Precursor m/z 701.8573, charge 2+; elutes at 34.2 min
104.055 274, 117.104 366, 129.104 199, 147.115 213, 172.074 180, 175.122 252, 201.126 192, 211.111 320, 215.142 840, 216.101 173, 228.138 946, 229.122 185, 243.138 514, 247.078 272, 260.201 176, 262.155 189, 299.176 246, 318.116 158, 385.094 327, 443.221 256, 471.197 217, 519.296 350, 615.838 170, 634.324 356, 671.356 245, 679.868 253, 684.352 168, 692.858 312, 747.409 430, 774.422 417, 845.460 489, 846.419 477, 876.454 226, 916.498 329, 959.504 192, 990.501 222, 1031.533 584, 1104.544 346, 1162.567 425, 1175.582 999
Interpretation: VQANNELDSAVSR
Estimated confidence: very strong
Theoretical neutral mass: 1401.6848 Da
Mass error: +10.8 ppm
Bonds covered: 9 of 12
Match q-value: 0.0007
Observed mass: 1401.700 Da
Fragment matches:
104.055 274 ?, 117.104 366 ?, 129.104 199 ?, 147.115 213 ?, 172.074 180 ?, 175.122 252 y_1, 201.126 192 ?, 211.111 320 b_2-NH3, 215.142 840 ?, 216.101 173 ?, 228.138 946 b_2, 229.122 185 ?, 243.138 514 ?, 247.078 272 ?, 260.201 176 ?, 262.155 189 y_2, 299.176 246 b_3, 318.116 158 ?, 385.094 327 ?, 443.221 256 ?, 471.197 217 ?, 519.296 350 y_5, 615.838 170 ?, 634.324 356 y_6, 671.356 245 ?, 679.868 253 ?, 684.352 168 ?, 692.858 312 prec-H2O++, 747.409 430 y_7, 774.422 417 ?, 845.460 489 ?, 846.419 477 ?, 876.454 226 y_8, 916.498 329 ?, 959.504 192 ?, 990.501 222 y_9, 1031.533 584 ?, 1104.544 346 y_10, 1162.567 425 ?, 1175.582 999 y_11
Another precursor seems to contribute: EIMDAANNTGAAVK (2+, m/z 702.85): 147.115 -> y_1 | 243.138 -> b_2 | 774.422 -> y_8 | 845.460 -> y_9 | 916.498 -> y_10 | 1031.533 -> y_11 | 1162.567 -> y_12

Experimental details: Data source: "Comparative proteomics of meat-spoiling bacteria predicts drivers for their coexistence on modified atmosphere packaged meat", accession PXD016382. Sample conditions: material: bacterial cells; medium: meat simulation medium; time: exponential growth phase. Digestion protease: trypsin. Instrument = Q Exactive HF-X; fragmentation = HCD.